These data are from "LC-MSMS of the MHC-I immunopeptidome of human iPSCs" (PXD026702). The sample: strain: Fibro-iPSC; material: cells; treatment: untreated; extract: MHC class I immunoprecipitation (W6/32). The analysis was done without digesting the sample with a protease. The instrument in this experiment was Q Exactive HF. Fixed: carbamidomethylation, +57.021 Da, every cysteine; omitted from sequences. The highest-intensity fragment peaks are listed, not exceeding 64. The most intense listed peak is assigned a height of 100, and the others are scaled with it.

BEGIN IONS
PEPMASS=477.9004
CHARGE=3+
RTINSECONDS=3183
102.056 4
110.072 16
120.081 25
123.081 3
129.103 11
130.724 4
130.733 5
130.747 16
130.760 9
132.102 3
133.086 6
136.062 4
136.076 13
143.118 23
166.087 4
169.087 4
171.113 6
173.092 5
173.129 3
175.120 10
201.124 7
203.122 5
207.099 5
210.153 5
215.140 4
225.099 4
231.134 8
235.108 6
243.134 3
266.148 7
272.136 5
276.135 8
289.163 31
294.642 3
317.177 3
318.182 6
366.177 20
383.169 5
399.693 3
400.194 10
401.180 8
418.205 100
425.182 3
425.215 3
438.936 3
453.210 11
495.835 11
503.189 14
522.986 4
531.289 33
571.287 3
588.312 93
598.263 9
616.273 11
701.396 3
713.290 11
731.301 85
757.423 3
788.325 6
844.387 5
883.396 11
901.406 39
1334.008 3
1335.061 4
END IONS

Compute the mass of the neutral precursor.
Computed: 1430.679 Da. Method: (m/z − 1.00728) × 3.

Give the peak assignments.
175.120 y1, 289.163 y2, 418.205 y3, 531.289 y4, 266.148 y4++, 588.312 y5, 701.396 y6, 366.177 b3, 453.210 b4, 616.273 b5, 731.301 b6, 844.387 b7, 901.406 b8, 272.136 y2-NH3, 400.194 y3-H2O, 401.180 y3-NH3, 571.287 y5-NH3, 598.263 b5-H2O, 713.290 b6-H2O, 883.396 b8-H2O, 201.124 a2, 425.215 a4, 143.118 internal LG-CO, 171.113 internal LG, 215.140 internal IE-CO, 225.099 internal HS, 243.134 internal IE, 503.189 internal HSYD, 102.056 immonium E, 110.072 immonium H, 136.076 immonium Y

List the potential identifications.
DLHSYDLGIENR (confidence 0.99)

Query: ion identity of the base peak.
mz=418.205; ion=y3; description=the last 3 residues (ENR), charge 1+